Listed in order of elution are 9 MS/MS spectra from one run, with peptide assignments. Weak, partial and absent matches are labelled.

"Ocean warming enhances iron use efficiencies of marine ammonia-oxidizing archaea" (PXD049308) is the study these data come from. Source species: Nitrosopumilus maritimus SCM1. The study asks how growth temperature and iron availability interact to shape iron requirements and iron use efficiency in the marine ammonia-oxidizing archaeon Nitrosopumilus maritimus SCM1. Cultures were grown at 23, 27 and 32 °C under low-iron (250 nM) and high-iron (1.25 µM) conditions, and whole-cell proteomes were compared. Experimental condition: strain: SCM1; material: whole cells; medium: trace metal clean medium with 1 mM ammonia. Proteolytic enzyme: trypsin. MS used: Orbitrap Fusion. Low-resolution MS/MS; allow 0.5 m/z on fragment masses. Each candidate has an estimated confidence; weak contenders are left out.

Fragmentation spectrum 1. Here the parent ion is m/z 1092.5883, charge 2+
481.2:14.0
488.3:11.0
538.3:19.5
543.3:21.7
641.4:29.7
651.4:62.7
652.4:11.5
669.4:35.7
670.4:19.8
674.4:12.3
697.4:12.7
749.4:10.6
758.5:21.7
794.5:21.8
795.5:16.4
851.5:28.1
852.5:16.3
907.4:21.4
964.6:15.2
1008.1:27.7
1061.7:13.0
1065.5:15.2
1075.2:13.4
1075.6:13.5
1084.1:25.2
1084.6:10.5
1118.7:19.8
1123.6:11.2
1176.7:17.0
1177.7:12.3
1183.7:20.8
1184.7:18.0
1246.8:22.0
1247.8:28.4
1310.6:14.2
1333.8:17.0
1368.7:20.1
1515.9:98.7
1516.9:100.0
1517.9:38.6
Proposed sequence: GLSGPTGVPGDKGPIGPPGPIGEK - 90%
Molecular formula: C97H158N26O31; Intensity explained: 61%; Bonds covered: 9 of 23; Order not fixed by the main ion series: G1-V8, P9-D11, P18-G19, P20-K24
Annotation: 543.3 [y5], 697.4 [y7], 794.5 [y8], 851.5 [y9], 964.6 [y10], 1061.7 [y11], 1118.7 [y12], 1246.8 [y13], 1515.9 [y16], 758.5 [y16^2], 669.4 [b8], 1123.6 [b13], 1333.8 [b15], 651.4 [b8-H2O], 641.4 [a8], 749.4 [b9-NH3 or y16-H2O^2], 652.4 [b8-H2O+i], 670.4 [b8+i], 852.5 [y9+i], 1516.9 [y16+i]

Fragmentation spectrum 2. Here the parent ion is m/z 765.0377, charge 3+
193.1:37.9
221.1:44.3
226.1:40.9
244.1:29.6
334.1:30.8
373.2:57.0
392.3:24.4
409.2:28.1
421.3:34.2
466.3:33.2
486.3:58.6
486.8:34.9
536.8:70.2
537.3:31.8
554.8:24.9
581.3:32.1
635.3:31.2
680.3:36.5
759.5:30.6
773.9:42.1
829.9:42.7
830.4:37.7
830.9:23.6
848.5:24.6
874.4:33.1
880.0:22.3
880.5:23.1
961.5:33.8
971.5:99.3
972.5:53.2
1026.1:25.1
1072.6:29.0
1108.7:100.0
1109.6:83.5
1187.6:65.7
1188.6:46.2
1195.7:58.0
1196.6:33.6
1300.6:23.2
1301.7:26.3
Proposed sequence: DKEYVINMIDTPGHVDFSGR - 99%
Molecular formula: C100H153N27O33S; Intensity explained: 54%; Bonds covered: 13 of 19; Order not fixed by the main ion series: D1-K2, Y4-V5, N7-M8, F17-R20
Annotation: 466.3 [y4], 581.3 [y5], 680.3 [y6], 409.2 [y7^2], 874.4 [y8], 971.5 [y9], 486.3 [y9^2], 1072.6 [y10], 536.8 [y10^2], 1187.6 [y11], 1300.6 [y12], 773.9 [y14^2], 829.9 [y15^2], 244.1 [b2], 373.2 [b3], 635.3 [b5], 226.1 [b2-H2O], 759.5 [p-H2O^3], 972.5 [y9+i], 1188.6 [y11+i]

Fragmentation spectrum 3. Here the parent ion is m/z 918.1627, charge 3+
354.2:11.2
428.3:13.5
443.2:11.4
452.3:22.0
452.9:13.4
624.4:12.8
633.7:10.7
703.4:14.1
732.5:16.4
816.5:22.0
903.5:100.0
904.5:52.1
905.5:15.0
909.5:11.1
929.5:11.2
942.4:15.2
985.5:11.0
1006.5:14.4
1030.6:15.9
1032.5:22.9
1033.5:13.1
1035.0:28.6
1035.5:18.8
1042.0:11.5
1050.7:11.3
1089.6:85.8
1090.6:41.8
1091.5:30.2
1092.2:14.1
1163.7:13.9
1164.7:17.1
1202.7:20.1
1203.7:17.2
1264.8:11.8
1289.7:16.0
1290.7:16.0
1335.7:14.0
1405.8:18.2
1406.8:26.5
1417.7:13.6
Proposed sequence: AKVEPGQAVGIITAQSIGEPGTQMTLR - 90%
Molecular formula: C118H202N34O39S; Intensity explained: 59%; Bonds covered: 10 of 26; Order not fixed by the main ion series: A1-E4, P5-I11, P20-R27
Annotation: 903.5 [y8], 452.3 [y8^2], 1032.5 [y9], 1089.6 [y10], 1202.7 [y11], 1289.7 [y12], 1417.7 [y13], 428.3 [b4], 1050.7 [b11], 1163.7 [b12], 1264.8 [b13], 1335.7 [b14], 732.5 [b15^2], 904.5 [y8+i], 1033.5 [y9+i], 1090.6 [y10+i], 1203.7 [y11+i], 1290.7 [y12+i]

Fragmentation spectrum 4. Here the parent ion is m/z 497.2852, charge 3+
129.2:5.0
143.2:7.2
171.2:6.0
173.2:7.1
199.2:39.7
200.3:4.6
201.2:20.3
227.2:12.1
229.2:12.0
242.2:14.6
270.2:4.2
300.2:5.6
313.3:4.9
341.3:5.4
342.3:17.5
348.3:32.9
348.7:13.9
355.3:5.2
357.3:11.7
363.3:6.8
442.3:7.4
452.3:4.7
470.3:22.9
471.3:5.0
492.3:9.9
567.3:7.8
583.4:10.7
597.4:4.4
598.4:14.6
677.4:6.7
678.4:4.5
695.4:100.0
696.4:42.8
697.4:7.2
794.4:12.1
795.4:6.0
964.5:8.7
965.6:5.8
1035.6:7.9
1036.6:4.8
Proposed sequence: LIDIAGLVPGAHEGK - 98%
Molecular formula: C67H112N18O20; Intensity explained: 67%; Bonds covered: 9 of 14; Order not fixed by the main ion series: G10-A11, H12-K15
Annotation: 470.3 [y4], 598.4 [y6], 695.4 [y7], 348.3 [y7^2], 794.4 [y8], 964.5 [y10], 1035.6 [y11], 227.2 [b2], 342.3 [b3], 583.4 [b6], 129.2 [y1-H2O], 452.3 [y4-H2O], 677.4 [y7-H2O], 199.2 [a2], 471.3 [y4+i], 696.4 [y7+i], 965.6 [y10+i], 1036.6 [y11+i]

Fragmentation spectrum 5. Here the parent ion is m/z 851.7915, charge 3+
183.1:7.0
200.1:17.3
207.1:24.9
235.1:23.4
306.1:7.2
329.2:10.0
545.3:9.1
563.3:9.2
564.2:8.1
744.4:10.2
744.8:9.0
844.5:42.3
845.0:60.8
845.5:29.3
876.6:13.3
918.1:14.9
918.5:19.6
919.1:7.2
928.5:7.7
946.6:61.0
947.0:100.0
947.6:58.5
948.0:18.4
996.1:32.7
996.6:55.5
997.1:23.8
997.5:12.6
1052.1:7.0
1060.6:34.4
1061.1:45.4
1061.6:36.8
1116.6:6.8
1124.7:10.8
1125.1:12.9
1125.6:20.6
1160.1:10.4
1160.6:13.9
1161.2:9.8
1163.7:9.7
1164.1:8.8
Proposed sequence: SFAQEVGFPVIVRPSYVLSGAAMK - 90%
Molecular formula: C118H185N29O32S; Intensity explained: 30%; Bonds covered: 7 of 23; Order not fixed by the main ion series: S1-F2, P9-K24
Annotation: 844.5 [y16^2], 918.1 [y17^2], 946.6 [y18^2], 996.1 [y19^2], 1060.6 [y20^2], 1124.7 [y21^2], 1160.1 [y22^2], 235.1 [b2], 306.1 [b3], 563.3 [b5], 545.3 [b5-H2O], 207.1 [a2]

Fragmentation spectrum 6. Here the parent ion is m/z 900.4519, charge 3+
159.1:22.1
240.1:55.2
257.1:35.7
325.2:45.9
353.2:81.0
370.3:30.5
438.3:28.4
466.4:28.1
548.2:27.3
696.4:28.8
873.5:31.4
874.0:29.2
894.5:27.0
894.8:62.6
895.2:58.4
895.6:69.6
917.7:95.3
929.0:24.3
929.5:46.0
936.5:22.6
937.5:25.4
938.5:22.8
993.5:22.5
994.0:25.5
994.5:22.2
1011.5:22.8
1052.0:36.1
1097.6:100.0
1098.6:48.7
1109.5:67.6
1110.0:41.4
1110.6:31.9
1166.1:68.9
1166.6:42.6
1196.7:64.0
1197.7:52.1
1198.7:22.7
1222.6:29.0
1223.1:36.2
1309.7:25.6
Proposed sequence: QQILDDIQGTYDIVSDLTDQYKK - 99%
Molecular formula: C118H187N29O43; Intensity explained: 52%; Bonds covered: 10 of 22; Order not fixed by the main ion series: L4-D6, I7-Q8, T10-D12, S15-D16, L17-Q20, Y21-K23
Annotation: 438.3 [y3], 895.6 [y7], 1097.6 [y9], 1196.7 [y10], 1309.7 [y11], 873.5 [y15^2], 994.0 [y17^2], 257.1 [b2], 370.3 [b3], 1011.5 [b9], 548.2 [y4-H2O], 240.1 [b2-NH3], 353.2 [b3-NH3], 466.4 [b4-NH3], 936.5 [b8-H2O], 937.5 [y16^2 or b8-NH3], 993.5 [y8-NH3 or b9-H2O], 894.8 [p-H2O^3], 1098.6 [y9+i], 1197.7 [y10+i]

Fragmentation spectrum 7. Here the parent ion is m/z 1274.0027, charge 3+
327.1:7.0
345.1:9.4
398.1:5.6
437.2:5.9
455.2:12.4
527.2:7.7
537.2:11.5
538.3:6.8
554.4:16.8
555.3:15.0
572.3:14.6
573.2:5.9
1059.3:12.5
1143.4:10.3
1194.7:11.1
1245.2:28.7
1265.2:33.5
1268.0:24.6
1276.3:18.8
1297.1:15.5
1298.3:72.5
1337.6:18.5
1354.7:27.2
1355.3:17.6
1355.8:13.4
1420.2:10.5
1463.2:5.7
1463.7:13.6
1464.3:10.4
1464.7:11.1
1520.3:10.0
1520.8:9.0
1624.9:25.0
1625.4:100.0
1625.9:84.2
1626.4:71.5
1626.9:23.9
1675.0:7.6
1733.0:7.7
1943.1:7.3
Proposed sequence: GSVTQVPILSMPSDDITHPIPDLTGYITEGQIVLGR - 60%
Annotation: 1354.7 [y25^2], 1463.2 [y27^2], 1624.9 [y30^2], 572.3 [b6], 455.2 [b5-H2O], 554.4 [b6-H2O], 345.1 [b4 or y3], 1297.1 [y24-H2O^2 or y24-NH3^2], 1268.0 [p-H2O^3], 573.2 [b6+i]

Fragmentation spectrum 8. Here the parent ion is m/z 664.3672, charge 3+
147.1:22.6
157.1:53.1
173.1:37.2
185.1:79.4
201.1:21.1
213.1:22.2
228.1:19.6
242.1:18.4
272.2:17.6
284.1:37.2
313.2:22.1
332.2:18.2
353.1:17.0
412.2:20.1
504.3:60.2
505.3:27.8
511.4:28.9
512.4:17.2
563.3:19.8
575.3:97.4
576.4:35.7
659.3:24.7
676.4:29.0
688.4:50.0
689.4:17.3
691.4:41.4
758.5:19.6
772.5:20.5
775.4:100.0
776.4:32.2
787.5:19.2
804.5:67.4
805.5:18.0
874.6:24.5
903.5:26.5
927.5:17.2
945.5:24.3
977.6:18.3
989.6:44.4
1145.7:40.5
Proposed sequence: AIVQVFEGTTGLSIAATNAK - 99%
Molecular formula: C88H147N23O29; Intensity explained: 57%; Bonds covered: 11 of 19; Order not fixed by the main ion series: A1-I2, F6-E7, G8-L12, A16-T17, N18-A19
Annotation: 147.1 [y1], 332.2 [y3], 504.3 [y5], 575.3 [y6], 688.4 [y7], 775.4 [y8], 185.1 [b2], 284.1 [b3], 412.2 [b4], 511.4 [b5], 787.5 [b7], 201.1 [y2-NH3], 758.5 [y8-NH3], 157.1 [a2], 927.5 [b9-H2O or y10-H2O], 945.5 [b9 or y10], 576.4 [y6+i], 689.4 [y7+i], 776.4 [y8+i]

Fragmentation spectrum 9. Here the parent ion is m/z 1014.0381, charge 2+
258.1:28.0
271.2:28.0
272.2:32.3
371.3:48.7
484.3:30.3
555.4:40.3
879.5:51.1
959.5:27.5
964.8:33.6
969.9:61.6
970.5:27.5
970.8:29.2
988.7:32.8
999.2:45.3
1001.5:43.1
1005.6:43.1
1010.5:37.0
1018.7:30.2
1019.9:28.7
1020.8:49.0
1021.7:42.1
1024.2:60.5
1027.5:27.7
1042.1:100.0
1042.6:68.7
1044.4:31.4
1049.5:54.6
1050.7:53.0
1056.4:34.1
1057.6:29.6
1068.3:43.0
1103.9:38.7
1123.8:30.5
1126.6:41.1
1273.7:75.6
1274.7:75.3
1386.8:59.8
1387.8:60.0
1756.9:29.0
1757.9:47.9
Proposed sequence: QAAPC[Carbamidomethyl]IIFLDEVDALVPR - 90%
Molecular formula: C91H147N23O27S; Intensity explained: 30%; Bonds covered: 8 of 17; Order not fixed by the main ion series: Q1-A3, P4-I6, L9-D13, P17-R18
Annotation: 272.2 [y2], 371.3 [y3], 484.3 [y4], 555.4 [y5], 1126.6 [y10], 1273.7 [y11], 1386.8 [y12], 1756.9 [y15], 271.2 [b3], 1274.7 [y11+i], 1387.8 [y12+i]